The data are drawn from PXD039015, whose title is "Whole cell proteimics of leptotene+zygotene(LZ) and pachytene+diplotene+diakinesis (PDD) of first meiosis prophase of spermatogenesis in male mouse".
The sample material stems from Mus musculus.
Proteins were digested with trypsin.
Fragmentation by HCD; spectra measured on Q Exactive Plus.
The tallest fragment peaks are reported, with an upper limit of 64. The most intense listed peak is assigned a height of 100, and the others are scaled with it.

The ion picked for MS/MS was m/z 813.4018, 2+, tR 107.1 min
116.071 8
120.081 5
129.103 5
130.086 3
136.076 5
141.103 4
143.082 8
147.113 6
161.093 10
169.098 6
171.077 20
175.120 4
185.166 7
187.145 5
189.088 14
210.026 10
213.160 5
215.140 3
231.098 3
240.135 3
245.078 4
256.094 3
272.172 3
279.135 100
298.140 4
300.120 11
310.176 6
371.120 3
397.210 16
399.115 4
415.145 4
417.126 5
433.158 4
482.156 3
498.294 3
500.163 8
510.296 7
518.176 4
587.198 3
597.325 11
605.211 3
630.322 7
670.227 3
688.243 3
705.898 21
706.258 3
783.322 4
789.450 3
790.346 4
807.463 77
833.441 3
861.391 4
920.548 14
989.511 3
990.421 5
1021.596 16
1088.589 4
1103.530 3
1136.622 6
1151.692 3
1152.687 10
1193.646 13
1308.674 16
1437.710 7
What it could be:
1. STEDGDTLPLSLSYK (prob. 0.99)
Error: +3.6 ppm; Share of listed intensity explained: 54%; Backbone bonds with an ion: 12 of 14; Source protein: Diphosphomevalonate decarboxylase (Mvd, Q99JF5); Residues: 96-110
Annotated peaks: 147.113 (y(1)), 310.176 (y(2)), 397.210 (y(3)), 510.296 (y(4)), 597.325 (y(5)), 807.463 (y(7)), 920.548 (y(8)), 1021.596 (y(9)), 1136.622 (y(10)), 1193.646 (y(11)), 1308.674 (y(12)), 1437.710 (y(13)), 189.088 (b(2)), 433.158 (b(4)), 605.211 (b(6)), 706.258 (b(7)), 129.103 (y(1)-H2O), 130.086 (y(1)-NH3), 789.450 (y(7)-H2O), 171.077 (b(2)-H2O), 300.120 (b(3)-H2O), 415.145 (b(4)-H2O), 587.198 (b(6)-H2O), 688.243 (b(7)-H2O), 161.093 (a(2)), 187.145 (TL-CO internal), 215.140 (TL internal), 231.098 (TE internal), 245.078 (ED internal), 417.126 (EDGD internal), 498.294 (PLSLS internal), 136.076 (immonium Y)